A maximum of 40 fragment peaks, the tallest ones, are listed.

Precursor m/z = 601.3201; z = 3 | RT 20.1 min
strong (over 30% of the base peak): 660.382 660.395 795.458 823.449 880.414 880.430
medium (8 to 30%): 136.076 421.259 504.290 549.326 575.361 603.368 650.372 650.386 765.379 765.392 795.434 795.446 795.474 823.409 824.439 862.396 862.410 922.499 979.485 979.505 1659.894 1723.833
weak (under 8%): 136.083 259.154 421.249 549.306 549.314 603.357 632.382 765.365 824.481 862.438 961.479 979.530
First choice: RFISVGYVDDTQFVR (99%)
Modifications: none | Calculated mass: 1800.9159 Da | Intensity explained: 61% | Cleavages seen: 10 of 14 | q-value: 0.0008 | Measured neutral mass: 1800.938 Da | Residues the ladder does not order: F2-S4, F13-R15
Explained peaks: 880.41 is y7+ | 823.45 is b7+ | 660.38 is b6+ | 765.39 is y6+ | 136.08 is immonium Y | 650.37 is y5+ | 979.49 is y8+ | 795.45 is a7+ | 504.29 is b4+ | 421.26 is y3+ | 575.36 is a5+ | 922.50 is b8+ | 824.44 is b7+ 13C | 862.41 is y7-H2O+ | 823.41 is y14++ | 603.36 is b5+ | 632.38 is a6+ | 961.48 is y8-H2O+ | 549.31 is y4+

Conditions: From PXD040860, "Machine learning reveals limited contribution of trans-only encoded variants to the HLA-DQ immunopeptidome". The sample material stems from Homo sapiens. Conditions of this sample: run type: fraction series; strain: IHW09061; material: HLA-homozygous B lymphoblastoid cells; medium: RPMI with 15% fetal bovine serum and sodium pyruvate; extract: HLA-DQ-bound peptides (SPVL3 antibody affinity eluate); fraction: RP-HPLC fraction 22. There was no protease digestion in this experiment. MS/MS acquired on TripleTOF 5600.